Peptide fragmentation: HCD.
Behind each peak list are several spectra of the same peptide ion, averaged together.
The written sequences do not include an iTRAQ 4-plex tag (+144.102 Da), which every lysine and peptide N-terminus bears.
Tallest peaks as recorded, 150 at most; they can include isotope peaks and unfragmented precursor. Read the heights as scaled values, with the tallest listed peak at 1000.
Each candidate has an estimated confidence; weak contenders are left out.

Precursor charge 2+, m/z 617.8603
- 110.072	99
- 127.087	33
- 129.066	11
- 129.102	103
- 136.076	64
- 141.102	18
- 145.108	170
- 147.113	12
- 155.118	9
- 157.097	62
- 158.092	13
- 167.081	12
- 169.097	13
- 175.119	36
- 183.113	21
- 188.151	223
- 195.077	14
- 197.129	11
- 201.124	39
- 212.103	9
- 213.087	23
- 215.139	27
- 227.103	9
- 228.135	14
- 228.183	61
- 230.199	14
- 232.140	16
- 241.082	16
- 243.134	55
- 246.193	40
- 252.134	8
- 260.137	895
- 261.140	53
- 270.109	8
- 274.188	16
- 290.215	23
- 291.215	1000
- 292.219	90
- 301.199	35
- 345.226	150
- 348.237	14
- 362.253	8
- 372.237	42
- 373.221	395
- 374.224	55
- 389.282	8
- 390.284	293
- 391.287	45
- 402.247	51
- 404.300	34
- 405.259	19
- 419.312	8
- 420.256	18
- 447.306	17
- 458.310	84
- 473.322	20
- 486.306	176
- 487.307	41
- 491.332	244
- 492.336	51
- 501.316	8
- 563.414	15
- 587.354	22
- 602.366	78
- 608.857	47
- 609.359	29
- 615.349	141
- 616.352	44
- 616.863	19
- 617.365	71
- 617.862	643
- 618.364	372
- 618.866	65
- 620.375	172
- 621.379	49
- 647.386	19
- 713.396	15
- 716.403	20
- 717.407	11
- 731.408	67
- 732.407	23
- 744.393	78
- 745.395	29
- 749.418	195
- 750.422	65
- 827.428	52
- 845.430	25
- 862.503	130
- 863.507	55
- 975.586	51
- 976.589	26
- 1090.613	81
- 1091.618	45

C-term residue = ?
K = lysine.

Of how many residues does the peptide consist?
The peptide is 8 residues long.

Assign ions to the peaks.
[(145.108, "cleaved tag"), (183.113, "int(TV-H2O)"), (201.124, "int(TV)"), (215.139, "int(LE-CO)"), (232.140, "a1"), (243.134, "int(LE)"), (260.137, "b1"), (261.140, "b1 isotope"), (274.188, "y1-NH3"), (291.215, "y1"), (292.219, "y1 isotope"), (345.226, "a2"), (373.221, "b2"), (374.224, "b2 isotope"), (390.284, "y2"), (391.287, "y2 isotope"), (458.310, "a3"), (473.322, "y3-H2O"), (486.306, "b3"), (487.307, "b3 isotope"), (491.332, "y3"), (492.336, "y3 isotope"), (587.354, "a4"), (602.366, "y4-H2O"), (608.857, "precursor-H2O^2+"), (609.359, "precursor-H2O^2+ isotope"), (615.349, "b4"), (616.352, "b4 isotope"), (617.862, "precursor^2+"), (618.364, "precursor^2+ isotope"), (618.866, "precursor^2+ 2nd isotope"), (620.375, "y4"), (621.379, "y4 isotope"), (716.403, "a5"), (717.407, "a5 isotope"), (731.408, "y5-H2O"), (732.407, "y5-H2O isotope"), (744.393, "b5"), (745.395, "b5 isotope"), (749.418, "y5"), (750.422, "y5 isotope"), (827.428, "b6-H2O"), (862.503, "y6"), (863.507, "y6 isotope"), (975.586, "y7"), (976.589, "y7 isotope")]

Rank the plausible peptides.
DILEETVK
Probability: 99%